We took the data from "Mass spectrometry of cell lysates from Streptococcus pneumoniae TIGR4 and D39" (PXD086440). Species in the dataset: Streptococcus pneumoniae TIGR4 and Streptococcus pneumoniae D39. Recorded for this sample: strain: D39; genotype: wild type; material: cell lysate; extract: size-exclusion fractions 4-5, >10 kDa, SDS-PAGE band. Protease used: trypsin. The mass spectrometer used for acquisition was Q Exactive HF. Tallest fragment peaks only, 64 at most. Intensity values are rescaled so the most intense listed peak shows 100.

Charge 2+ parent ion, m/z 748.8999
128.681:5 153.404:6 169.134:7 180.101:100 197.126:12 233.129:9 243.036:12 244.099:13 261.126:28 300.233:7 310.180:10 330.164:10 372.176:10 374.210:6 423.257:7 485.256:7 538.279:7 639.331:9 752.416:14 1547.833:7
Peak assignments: 423.257 -> y3 +IYK, 538.279 -> y4 +D, 639.331 -> y5 +T, 752.416 -> y6 +L, 261.126 -> b2 +LM[+15.9949], 374.210 -> b3 +L, 197.126 -> b2-CH4SO, 233.129 -> a2, 330.164 -> int. LTD, 372.176 -> int. LEE, 485.256 -> int. LEEI
Matches:
1) LM[+15.9949]LEEILTDIYK (0.99)
Elemental formula: C68H113N13O22S; Mass error: +0.6 ppm; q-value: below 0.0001; Order taken from the database: L1-M2, E4-I6, I10-K12